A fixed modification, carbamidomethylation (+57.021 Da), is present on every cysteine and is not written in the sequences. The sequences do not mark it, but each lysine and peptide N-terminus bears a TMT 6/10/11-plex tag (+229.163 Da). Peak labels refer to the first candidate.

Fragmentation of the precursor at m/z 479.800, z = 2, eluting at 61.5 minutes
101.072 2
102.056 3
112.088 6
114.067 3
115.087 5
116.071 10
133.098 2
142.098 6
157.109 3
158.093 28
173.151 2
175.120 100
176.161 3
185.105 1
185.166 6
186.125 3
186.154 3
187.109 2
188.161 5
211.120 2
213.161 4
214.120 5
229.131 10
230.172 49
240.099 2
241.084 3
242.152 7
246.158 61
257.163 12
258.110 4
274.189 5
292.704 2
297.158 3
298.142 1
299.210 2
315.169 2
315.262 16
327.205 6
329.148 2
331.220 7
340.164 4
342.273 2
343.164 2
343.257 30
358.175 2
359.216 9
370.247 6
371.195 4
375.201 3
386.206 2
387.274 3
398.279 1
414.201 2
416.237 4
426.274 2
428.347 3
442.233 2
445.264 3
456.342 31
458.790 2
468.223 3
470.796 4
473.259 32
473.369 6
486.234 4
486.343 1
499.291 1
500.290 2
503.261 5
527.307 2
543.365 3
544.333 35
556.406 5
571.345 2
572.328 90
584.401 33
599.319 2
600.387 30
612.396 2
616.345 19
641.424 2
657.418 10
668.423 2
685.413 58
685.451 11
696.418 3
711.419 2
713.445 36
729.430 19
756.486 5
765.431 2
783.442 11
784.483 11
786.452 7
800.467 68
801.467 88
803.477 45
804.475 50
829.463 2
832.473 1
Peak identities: y(1)+ +R 175.120 | y(2)+ +V 274.189 | y(3)+ +L 387.274 | y(4)+ +V 486.343 | y(5)+ +G 543.365 | y(6)+ +G 600.387 | b(1)+ +E 359.216 | b(2)+ +G 416.237 | b(3)+ +G 473.259 | b(4)+ +V 572.328 | b(5)+ +L 685.413 | b(6)+ +V 784.483 | y(1)-H2O+ 157.109 | y(1)-NH3+ 158.093 | y(2)-NH3+ 257.163 | y(3)-NH3+ 370.247 | a(1)+ 331.220 | a(3)+ 445.264 | a(4)+ 544.333 | a(5)+ 657.418 | a(6)+ 756.486 | precursor-H2O++ 470.796 | internal GGV 214.120 | internal GGVL 327.205 | immonium E 102.056 | immonium R-NH3 112.088 | intact tag 230.172
Best hit: EGGVLVR (confidence 99%)
Mods: only the fixed ones | Chemical formula: C39[13C]4H76N11[15N]O12 | Matched intensity: 43% | Backbone bonds with an ion: 6 of 6 | Protein's organism: Desulfitobacterium hafniense

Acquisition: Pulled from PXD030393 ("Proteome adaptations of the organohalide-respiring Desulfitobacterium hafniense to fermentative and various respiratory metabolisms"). The sample was taken from Desulfitobacterium hafniense DCB-2. Sample details: strain: DCB-2; material: cells; extract: OFF-Gel peptide fraction; fraction: 04. The proteins were cleaved with trypsin. Spectra were recorded on Orbitrap Fusion Lumos using HCD fragmentation.